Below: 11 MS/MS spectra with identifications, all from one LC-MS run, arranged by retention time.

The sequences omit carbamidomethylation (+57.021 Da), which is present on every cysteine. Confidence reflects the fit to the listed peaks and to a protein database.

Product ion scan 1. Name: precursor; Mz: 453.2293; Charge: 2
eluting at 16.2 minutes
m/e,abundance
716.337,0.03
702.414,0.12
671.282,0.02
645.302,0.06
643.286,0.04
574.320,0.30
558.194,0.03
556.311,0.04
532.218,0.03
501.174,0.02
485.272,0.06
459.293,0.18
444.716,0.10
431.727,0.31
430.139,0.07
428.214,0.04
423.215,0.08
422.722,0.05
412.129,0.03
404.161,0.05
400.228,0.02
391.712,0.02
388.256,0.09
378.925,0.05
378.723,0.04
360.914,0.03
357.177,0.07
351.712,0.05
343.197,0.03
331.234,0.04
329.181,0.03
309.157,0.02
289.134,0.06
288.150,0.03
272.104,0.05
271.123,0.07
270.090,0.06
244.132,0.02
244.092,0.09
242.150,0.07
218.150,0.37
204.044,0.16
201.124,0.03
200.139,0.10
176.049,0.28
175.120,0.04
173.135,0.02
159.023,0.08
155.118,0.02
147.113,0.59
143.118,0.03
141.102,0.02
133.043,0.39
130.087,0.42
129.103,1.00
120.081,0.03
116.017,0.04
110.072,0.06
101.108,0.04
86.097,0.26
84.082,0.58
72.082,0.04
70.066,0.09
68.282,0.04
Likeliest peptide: (+43.01)-CKDAGLAK (0.99)
Residues the ladder does not order: none
Labelled peaks: [(129.103, "y1-H2O"), (147.113, "y1"), (84.082, "imm. K-NH3"), (130.087, "y1-NH3"), (133.043, "imm. C(cam)"), (218.150, "y2"), (574.320, "y6"), (176.049, "a1"), (86.097, "imm. L/I"), (459.293, "y5"), (204.044, "b1"), (702.414, "y7"), (444.716, "precursor-NH3^2"), (200.139, "y2-H2O"), (244.092, "internal-DAG"), (388.256, "y4"), (357.177, "internal-DAGL"), (430.139, "b3-NH3"), (242.150, "internal-AGL"), (351.712, "y7^2"), (556.311, "y6-H2O"), (331.234, "y3"), (101.108, "imm. K"), (201.124, "y2-NH3"), (343.197, "y7-NH3^2"), (558.194, "b5-NH3"), (671.282, "b6-NH3"), (501.174, "b4-NH3")]

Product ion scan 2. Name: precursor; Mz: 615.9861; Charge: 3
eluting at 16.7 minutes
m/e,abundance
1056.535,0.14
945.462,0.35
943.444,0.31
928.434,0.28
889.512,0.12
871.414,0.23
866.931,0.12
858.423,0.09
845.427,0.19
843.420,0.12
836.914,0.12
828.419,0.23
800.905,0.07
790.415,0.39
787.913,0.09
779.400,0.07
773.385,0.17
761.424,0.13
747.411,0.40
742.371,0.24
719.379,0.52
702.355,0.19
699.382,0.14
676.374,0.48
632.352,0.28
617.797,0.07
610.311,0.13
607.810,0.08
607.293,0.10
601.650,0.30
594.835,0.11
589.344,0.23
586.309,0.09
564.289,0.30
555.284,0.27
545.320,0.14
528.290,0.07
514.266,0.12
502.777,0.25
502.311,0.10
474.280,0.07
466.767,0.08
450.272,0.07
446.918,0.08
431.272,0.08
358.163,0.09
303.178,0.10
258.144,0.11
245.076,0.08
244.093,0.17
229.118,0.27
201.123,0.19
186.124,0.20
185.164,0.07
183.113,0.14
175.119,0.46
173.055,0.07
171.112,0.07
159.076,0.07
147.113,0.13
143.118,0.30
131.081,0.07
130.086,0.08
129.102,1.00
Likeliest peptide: LDELRDEGKASSAK(+43.01)QR (0.99)
Residues the ladder does not order: L4-R5
Labelled peaks: [(719.379, "y6"), (175.119, "y1"), (790.415, "y7"), (564.289, "b10^2"), (928.434, "b8"), (632.352, "y5"), (229.118, "b2"), (555.284, "b10-H2O^2"), (742.371, "b6"), (871.414, "b7"), (186.124, "internal-GK"), (201.123, "a2"), (702.355, "y6-NH3"), (773.385, "y7-NH3"), (1056.535, "b9"), (545.320, "y4"), (610.311, "y11^2"), (866.931, "y15^2"), (843.420, "a7"), (303.178, "y2"), (358.163, "b3"), (858.423, "y15-NH3^2"), (245.076, "internal-DE"), (607.810, "b11^2"), (800.905, "y14-NH3^2"), (474.280, "y3"), (159.076, "internal-AS"), (131.081, "internal-AS-CO"), (528.290, "y4-NH3")]

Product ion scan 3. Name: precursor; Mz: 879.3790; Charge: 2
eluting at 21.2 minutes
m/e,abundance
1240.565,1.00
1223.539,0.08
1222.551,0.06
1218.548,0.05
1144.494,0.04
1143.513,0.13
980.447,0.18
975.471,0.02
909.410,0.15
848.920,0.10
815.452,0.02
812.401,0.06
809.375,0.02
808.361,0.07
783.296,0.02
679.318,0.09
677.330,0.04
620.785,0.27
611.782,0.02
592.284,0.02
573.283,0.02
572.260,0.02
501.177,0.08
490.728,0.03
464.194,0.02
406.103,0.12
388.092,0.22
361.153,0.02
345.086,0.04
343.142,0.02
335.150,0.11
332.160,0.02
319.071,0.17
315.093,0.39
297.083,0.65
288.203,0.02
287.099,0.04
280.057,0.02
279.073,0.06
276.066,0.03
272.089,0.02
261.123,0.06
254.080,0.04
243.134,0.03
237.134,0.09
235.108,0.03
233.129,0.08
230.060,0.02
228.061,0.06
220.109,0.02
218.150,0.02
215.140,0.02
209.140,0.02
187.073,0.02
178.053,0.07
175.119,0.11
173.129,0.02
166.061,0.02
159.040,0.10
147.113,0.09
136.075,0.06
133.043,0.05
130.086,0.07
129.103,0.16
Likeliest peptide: (+42.01)-DCSLPYATESKECR (0.99)
Residues the ladder does not order: D1-S3
Labelled peaks: [(1240.565, "y10"), (620.785, "y10^2"), (980.447, "y8"), (909.410, "y7"), (1143.513, "y9"), (335.150, "y2"), (175.119, "y1"), (679.318, "y5"), (233.129, "internal-PY-CO"), (1223.539, "y10-NH3"), (808.361, "y6"), (1222.551, "y10-H2O"), (136.075, "imm. Y"), (261.123, "internal-PY"), (133.043, "imm. C(cam)"), (677.330, "y11^2"), (490.728, "y8^2"), (235.108, "internal-YA"), (572.260, "y9^2"), (332.160, "internal-PYA"), (343.142, "internal-CSL-H2O"), (464.194, "y3"), (611.782, "y10-H2O^2"), (592.284, "y4"), (361.153, "internal-CSL")]

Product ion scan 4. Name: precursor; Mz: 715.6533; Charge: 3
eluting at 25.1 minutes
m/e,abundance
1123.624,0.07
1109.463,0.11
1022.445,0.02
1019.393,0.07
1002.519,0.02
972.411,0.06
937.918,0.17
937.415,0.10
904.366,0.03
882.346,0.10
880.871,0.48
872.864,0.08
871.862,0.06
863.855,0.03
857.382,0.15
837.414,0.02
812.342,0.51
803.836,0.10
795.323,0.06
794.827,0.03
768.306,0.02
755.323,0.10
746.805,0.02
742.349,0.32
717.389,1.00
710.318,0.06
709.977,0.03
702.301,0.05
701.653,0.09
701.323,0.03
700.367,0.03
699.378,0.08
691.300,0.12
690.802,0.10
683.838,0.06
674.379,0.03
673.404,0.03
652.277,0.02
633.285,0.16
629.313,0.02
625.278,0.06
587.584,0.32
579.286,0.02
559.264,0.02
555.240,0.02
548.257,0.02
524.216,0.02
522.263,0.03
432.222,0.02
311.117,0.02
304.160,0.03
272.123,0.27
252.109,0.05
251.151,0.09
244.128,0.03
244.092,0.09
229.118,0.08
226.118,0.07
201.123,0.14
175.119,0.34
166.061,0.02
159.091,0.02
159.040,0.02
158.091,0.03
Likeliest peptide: (+43.01)-DLLHNEDRHDDYFQER (0.99)
Residues the ladder does not order: none
Labelled peaks: [(812.342, "y12^2"), (880.871, "y13^2"), (175.119, "y1"), (742.349, "y5"), (587.584, "y13^3"), (272.123, "b2"), (937.918, "y14^2 13C"), (633.285, "y9^2"), (857.382, "y6"), (691.300, "y10^2 13C"), (1109.463, "y8"), (937.415, "y14^2"), (755.323, "y11^2"), (690.802, "y10^2"), (803.836, "y12-NH3^2"), (244.092, "internal-NE"), (251.151, "internal-LH"), (972.411, "y7"), (625.278, "y14^3"), (710.318, "precursor-NH3^3 13C"), (871.862, "y13-H2O^2"), (702.301, "b11^2"), (252.109, "internal-HN"), (244.128, "a2"), (304.160, "y2"), (158.091, "y1-NH3"), (709.977, "precursor-NH3^3"), (522.263, "b4"), (555.240, "y8^2"), (432.222, "y3"), (159.040, "b1"), (746.805, "y11-NH3^2"), (579.286, "y4")]

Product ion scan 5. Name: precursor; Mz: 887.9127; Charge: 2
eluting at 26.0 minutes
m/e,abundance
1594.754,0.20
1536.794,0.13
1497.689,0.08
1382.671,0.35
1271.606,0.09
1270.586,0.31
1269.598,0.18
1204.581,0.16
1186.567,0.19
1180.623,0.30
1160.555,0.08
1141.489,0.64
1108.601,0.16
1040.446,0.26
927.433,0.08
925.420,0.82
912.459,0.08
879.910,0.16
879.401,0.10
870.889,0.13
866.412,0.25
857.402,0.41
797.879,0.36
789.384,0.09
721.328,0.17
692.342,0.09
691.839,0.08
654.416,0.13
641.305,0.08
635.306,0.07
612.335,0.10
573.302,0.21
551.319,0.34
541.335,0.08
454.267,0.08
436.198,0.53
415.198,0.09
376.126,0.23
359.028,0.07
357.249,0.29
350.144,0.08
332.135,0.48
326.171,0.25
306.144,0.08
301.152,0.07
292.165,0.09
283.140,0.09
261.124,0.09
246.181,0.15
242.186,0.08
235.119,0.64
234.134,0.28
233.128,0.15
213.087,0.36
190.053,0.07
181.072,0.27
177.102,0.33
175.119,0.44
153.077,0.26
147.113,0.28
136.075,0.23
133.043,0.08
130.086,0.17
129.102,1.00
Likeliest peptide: (+43.01)-HPDLKTDGFGIDTCR (0.99)
Residues the ladder does not order: G8-F9, G10-D12, T13-C14
Labelled peaks: [(925.420, "y8"), (1141.489, "y10"), (436.198, "y3"), (175.119, "y1"), (797.879, "y14^2"), (1382.671, "y12"), (181.072, "b1"), (153.077, "a1"), (1040.446, "y9"), (326.171, "internal-PDL"), (1594.754, "y14"), (1269.598, "y11"), (721.328, "y6"), (879.910, "precursor-NH3^2 13C"), (879.401, "precursor-NH3^2"), (692.342, "y12^2 13C"), (454.267, "internal-PDLK"), (1497.689, "y13"), (133.043, "imm. C(cam)"), (691.839, "y12^2")]

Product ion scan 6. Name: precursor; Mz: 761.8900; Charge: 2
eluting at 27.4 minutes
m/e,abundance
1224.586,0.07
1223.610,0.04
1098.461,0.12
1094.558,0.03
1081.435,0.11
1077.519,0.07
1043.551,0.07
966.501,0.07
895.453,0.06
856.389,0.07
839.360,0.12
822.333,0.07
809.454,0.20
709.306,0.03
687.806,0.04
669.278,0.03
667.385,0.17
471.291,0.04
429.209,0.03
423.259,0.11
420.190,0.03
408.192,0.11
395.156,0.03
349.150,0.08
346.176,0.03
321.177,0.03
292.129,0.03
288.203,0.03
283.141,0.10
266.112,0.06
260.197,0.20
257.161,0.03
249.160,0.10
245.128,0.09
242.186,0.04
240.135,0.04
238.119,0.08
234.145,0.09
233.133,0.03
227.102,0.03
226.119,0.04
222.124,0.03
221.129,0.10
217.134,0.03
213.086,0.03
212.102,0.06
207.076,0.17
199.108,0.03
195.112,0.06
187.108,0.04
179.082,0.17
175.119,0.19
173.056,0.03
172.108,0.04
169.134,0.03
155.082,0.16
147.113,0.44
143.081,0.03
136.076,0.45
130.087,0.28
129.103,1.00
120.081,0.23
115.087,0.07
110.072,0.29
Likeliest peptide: (+43.01)-KQEQANNPFYIK (0.99)
Residues the ladder does not order: A5-N7, P8-F9
Labelled peaks: [(129.103, "y1-H2O"), (136.076, "imm. Y"), (147.113, "y1"), (130.087, "y1-NH3"), (120.081, "imm. F"), (260.197, "y2"), (667.385, "y5"), (839.360, "b7-NH3"), (408.192, "internal-PFY"), (423.259, "y3"), (283.141, "b2-NH3"), (966.501, "y8"), (856.389, "b7"), (242.186, "y2-H2O"), (1223.610, "y10"), (172.108, "b1"), (1094.558, "y9"), (420.190, "b7-NH3^2"), (429.209, "b3")]

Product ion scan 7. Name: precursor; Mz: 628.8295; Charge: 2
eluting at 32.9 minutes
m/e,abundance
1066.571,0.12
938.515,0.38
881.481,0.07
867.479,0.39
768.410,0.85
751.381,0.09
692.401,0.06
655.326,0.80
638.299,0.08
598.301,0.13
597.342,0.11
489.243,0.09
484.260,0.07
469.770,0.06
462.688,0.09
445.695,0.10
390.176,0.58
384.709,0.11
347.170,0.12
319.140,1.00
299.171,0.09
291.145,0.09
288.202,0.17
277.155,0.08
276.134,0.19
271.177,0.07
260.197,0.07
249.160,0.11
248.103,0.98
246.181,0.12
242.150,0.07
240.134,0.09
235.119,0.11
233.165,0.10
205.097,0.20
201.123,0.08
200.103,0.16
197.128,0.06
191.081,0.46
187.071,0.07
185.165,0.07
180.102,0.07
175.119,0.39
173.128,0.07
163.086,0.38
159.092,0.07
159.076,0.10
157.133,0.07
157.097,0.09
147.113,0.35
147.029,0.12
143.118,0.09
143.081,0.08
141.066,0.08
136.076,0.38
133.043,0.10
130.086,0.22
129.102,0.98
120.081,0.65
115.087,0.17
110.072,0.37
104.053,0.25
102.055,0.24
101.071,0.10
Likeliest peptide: (+43.01)-FGAAVLGNHTAR (0.99)
Residues the ladder does not order: H9-A11
Labelled peaks: [(319.140, "b3"), (248.103, "b2"), (768.410, "y7"), (655.326, "y6"), (120.081, "imm. F"), (390.176, "b4"), (191.081, "b1"), (867.479, "y8"), (175.119, "y1"), (163.086, "a1"), (938.515, "y9"), (110.072, "imm. H"), (115.087, "internal-AA-CO"), (200.103, "internal-GAA"), (598.301, "y5"), (1066.571, "y11"), (384.709, "y7^2"), (751.381, "y7-NH3"), (291.145, "a3"), (489.243, "b5"), (299.171, "internal-GAAV"), (638.299, "y6-NH3"), (143.081, "internal-AA"), (242.150, "internal-AAV"), (484.260, "y4")]

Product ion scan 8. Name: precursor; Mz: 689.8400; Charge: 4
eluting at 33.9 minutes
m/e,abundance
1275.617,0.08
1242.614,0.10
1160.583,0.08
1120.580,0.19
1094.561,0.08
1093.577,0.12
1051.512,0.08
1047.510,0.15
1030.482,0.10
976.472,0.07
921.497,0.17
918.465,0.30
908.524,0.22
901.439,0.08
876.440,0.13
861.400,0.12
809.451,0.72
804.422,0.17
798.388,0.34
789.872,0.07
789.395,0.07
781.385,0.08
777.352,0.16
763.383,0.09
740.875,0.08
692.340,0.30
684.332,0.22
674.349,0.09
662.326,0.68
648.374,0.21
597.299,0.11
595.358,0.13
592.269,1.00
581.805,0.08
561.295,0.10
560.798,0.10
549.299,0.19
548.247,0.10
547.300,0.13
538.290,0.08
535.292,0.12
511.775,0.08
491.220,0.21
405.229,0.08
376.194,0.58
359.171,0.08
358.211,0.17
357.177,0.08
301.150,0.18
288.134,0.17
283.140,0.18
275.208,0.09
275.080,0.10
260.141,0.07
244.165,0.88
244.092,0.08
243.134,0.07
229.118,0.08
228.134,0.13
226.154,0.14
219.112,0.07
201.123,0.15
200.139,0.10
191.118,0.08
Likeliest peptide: VAMKHPSAVTACNLDLENLVTDSNR at M+1 (0.90)
Residues the ladder does not order: V1-V9, C12-N13, L19-V20, S23-R25
Labelled peaks: [(592.269, "y5"), (376.194, "y3"), (798.388, "b15^2"), (918.465, "y8"), (684.332, "b13^2"), (491.220, "y4"), (549.299, "b5-H2O"), (921.497, "b9"), (804.422, "y7"), (1047.510, "y9"), (547.300, "b11^2"), (1093.577, "b11"), (1030.482, "y9-NH3"), (538.290, "b11-H2O^2"), (740.875, "b14^2"), (1160.583, "y10"), (1275.617, "y11"), (511.775, "b10^2"), (357.177, "internal-LEN"), (359.171, "y3-NH3"), (901.439, "y8-NH3"), (976.472, "b18^2"), (789.872, "b15-NH3^2")]

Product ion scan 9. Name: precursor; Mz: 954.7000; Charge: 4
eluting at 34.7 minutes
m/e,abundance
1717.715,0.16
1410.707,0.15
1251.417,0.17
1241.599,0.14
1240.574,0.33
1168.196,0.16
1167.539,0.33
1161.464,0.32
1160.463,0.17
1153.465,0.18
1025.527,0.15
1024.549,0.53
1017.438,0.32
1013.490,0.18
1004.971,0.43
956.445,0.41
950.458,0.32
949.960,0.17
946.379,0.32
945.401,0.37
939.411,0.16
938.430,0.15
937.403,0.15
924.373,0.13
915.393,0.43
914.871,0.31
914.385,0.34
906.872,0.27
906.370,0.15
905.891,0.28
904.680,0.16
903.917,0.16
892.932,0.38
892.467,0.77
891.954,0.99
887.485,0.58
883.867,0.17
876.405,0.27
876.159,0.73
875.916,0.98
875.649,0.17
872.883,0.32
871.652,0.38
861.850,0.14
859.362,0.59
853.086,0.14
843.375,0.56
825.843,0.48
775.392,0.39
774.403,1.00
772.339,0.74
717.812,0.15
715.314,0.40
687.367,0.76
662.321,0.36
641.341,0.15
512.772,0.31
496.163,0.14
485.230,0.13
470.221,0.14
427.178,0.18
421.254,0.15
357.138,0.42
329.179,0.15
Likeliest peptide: SDLPGSDKDTEDGSAWKQDPFQESGLHLSPTAAEAK at M+1 (0.90)
Residues the ladder does not order: S1-G5, S6-D9, T10-K17, Q18-D19, P20-Q22, S24-L26, P30-K36
Labelled peaks: [(774.403, "y8"), (891.954, "y17^2"), (687.367, "y7"), (887.485, "y9"), (1024.549, "y10"), (915.393, "b9"), (1004.971, "y19-NH3^2"), (357.138, "internal-PGSD"), (512.772, "y10^2"), (1013.490, "y19^2"), (949.960, "precursor-H2O^4"), (421.254, "internal-GLHL"), (1410.707, "y14"), (641.341, "y13^2"), (329.179, "y3-H2O"), (470.221, "b5")]

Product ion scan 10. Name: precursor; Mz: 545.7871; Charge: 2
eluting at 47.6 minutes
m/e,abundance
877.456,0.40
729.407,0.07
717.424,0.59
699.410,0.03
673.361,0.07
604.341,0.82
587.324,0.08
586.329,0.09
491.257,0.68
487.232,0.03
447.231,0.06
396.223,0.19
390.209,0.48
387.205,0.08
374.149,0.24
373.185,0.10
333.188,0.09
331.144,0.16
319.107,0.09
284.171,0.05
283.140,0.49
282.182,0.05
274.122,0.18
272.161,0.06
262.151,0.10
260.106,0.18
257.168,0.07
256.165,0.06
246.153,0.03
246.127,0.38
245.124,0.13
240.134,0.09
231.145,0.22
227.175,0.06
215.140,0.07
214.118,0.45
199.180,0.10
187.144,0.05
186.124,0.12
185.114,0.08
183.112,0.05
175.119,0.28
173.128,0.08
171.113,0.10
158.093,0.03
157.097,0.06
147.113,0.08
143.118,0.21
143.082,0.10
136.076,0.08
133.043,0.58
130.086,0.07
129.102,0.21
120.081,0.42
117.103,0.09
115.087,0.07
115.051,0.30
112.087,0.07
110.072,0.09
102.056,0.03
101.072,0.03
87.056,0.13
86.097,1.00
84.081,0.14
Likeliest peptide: (+43.01)-AVCLLTGASR (0.99)
Residues the ladder does not order: none
Labelled peaks: [(86.097, "imm. L/I"), (604.341, "y6"), (491.257, "y5"), (717.424, "y7"), (133.043, "imm. C(cam)"), (390.209, "y4"), (214.118, "b2"), (877.456, "y8"), (246.127, "internal-CL-CO"), (115.051, "b1"), (175.119, "y1"), (374.149, "b3"), (274.122, "internal-CL"), (260.106, "internal-VC"), (87.056, "a1"), (245.124, "y2-NH3"), (186.124, "a2"), (199.180, "internal-LL-CO"), (373.185, "y4-NH3"), (262.151, "y2"), (333.188, "y3"), (586.329, "y6-H2O"), (387.205, "internal-CLL"), (112.087, "imm. R-NH3"), (215.140, "internal-LT"), (272.161, "internal-LTG"), (227.175, "internal-LL"), (187.144, "internal-LT-CO"), (158.093, "y1-NH3"), (699.410, "y7-H2O"), (487.232, "b4")]

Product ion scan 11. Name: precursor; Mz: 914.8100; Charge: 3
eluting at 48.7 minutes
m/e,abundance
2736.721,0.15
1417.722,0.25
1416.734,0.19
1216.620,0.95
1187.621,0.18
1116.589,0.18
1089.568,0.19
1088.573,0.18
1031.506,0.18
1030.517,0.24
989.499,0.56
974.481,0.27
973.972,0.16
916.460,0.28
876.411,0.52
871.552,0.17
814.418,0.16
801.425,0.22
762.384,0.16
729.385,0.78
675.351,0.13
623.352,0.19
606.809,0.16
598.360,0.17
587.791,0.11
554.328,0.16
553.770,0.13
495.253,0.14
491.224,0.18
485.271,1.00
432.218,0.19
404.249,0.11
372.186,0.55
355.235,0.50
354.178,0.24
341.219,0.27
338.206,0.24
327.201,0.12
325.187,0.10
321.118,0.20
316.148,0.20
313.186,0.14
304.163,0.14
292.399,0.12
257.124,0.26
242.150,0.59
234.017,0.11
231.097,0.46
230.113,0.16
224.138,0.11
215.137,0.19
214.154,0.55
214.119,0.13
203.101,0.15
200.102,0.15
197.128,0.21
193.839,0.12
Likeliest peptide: QLLAQQLGAESADSIGAVLNSKDEQR at M+1 (0.90)
Residues the ladder does not order: Q1-L2, A4-Q5, G8-D13, S14-I15, G16-A17, K22-D23, E24-R26
Labelled peaks: [(1216.620, "y11"), (242.150, "b2"), (989.499, "y8"), (214.154, "a2"), (876.411, "y7"), (355.235, "b3"), (341.219, "internal-IGAV"), (974.481, "y19^2 13C"), (1030.517, "y20^2"), (338.206, "b3-NH3"), (316.148, "internal-DSI"), (432.218, "y3"), (1416.734, "y13"), (1089.568, "b22-NH3^2"), (1088.573, "y9"), (762.384, "y6"), (554.328, "b5"), (973.972, "y19^2"), (495.253, "y8^2"), (313.186, "internal-LAQ"), (675.351, "y5"), (327.201, "internal-VLN"), (224.138, "b2-H2O")]

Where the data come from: The analysed material came from Homo sapiens. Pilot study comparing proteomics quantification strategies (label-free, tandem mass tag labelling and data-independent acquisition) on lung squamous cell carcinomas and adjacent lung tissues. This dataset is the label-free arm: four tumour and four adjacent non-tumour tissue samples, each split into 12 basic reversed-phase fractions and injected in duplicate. Tissue protein digested; peptides fractionated by basic reversed-phase LC into 12 fractions; label-free LC-MS/MS on Q Exactive (data-dependent acquisition), duplicate injections. Sample conditions: material: lung tissue; clinical group: lung squamous cell carcinoma tumor; method: label-free LC-MS/MS, Q Exactive, basic reversed-phase fractionation; fraction: bRPLC fraction 01. Digestion: trypsin. Note that fragmentation was by HCD.